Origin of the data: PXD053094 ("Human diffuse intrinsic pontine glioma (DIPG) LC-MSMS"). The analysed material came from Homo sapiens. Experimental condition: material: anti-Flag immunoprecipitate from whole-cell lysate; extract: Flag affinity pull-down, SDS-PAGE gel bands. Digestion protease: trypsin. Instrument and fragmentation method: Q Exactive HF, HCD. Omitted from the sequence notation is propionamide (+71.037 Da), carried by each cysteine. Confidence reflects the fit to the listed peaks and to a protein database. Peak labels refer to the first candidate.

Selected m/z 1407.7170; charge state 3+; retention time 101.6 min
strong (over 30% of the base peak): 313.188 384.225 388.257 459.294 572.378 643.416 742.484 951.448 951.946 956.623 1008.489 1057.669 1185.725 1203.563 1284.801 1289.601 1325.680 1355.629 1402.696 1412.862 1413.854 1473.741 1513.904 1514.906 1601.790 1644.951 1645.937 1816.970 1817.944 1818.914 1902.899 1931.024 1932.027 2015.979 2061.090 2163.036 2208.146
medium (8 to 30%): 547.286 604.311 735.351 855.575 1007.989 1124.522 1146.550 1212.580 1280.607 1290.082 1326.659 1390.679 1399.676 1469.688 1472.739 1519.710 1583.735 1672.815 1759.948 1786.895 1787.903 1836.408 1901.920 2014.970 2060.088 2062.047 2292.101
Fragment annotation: 388.26: y4; 459.29: y5 +A; 572.38: y6 +L; 643.42: y7 +A; 742.48: y8 +V; 855.58: y9 +L; 956.62: y10 +T; 1057.67: y11 +T; 1185.73: y12 +Q; 1284.80: y13 +V; 1412.86: y14 +Q; 1513.90: y15 +T; 1644.95: y16 +M; 1931.02: y19 +N[Deamidated]GN; 2060.09: y20 +E; 313.19: b3 +AIQ; 384.23: b4 +A; 547.29: b5 +Y; 604.31: b6 +G; 735.35: b7 +M; 1212.58: b11; 1325.68: b12 +I; 1472.74: b13 +F; 1601.79: b14 +E; 1672.82: b15 +A; 1901.92: b17 +ND; 951.45: b17^2+; 2014.97: b18 +L; 1007.99: b18^2+; 1203.56: b21^2+ +FEN[Deamidated]; 951.95: b17^2+ M+1; 1008.49: b18^2+ M+1; 1413.85: y14 M+1; 1473.74: b13 M+1; 1514.91: y15 M+1; 1932.03: y19 M+1; 2015.98: b18 M+1; 2061.09: y20 M+1
Ranking:
#1 AIQAYGMKPHDIFEANDLFEN[Deamidated]GNMTQVQTTLVALAGLAK - strong, 85%
#2 AIQAYGMKPHDIFEANDLFENGNMTQVQTTLVALAGLAK with an M+1 precursor - very weak, 10%
PTMs: deamidation on N21 | Chemical formula: C187H294N48O59S2 | Calculated monoisotopic mass: 4220.0922 Da | Precursor error: +8.8 ppm | Share of listed intensity explained: 67% | Protein: Calponin-3 (CNN3, Q15417) | Position in protein: 92-130 | Taxon: Homo sapiens | Observed mass: 4220.129 Da